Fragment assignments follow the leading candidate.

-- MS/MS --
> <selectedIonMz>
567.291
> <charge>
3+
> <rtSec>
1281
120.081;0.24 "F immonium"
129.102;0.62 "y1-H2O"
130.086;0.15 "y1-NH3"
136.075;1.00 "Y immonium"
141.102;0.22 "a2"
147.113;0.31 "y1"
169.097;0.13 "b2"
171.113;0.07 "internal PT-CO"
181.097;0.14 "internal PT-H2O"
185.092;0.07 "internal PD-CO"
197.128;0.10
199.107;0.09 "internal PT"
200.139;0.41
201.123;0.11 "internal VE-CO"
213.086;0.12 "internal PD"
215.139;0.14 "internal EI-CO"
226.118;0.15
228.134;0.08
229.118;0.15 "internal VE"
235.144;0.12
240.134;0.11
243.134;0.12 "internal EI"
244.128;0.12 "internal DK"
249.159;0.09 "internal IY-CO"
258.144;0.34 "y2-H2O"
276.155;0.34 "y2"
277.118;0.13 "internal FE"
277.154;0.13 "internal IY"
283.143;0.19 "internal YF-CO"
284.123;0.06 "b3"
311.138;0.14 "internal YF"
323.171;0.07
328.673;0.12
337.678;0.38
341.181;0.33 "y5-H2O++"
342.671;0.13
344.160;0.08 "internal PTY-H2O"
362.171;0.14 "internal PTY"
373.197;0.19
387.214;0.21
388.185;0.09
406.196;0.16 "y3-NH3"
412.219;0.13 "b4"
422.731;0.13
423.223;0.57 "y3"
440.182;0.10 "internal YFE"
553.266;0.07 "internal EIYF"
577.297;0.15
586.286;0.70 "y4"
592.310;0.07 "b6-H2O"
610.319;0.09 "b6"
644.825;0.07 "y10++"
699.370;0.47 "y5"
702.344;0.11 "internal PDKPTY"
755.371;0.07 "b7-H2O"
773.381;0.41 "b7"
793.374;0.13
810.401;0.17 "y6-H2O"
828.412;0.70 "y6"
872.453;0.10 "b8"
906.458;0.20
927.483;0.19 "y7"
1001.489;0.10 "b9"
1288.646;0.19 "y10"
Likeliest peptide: APDKPTYVEIYFEK (prob. 99%)
Modifications: none
Protein's organism: Acetivibrio thermocellus
Observed mass: 1698.851 Da

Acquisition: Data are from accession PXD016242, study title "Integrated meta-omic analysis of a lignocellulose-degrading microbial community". Conditions of this sample: organism: SEM1b microbial consortium (Ruminiclostridium thermocellum, Coprothermobacter proteolyticus, Methanothermobacter thermautotrophicus and others); material: cells from culture; medium: spruce cellulose medium; time: 18 h. Proteolysis was carried out with trypsin. Run on Q Exactive, fragmented with HCD.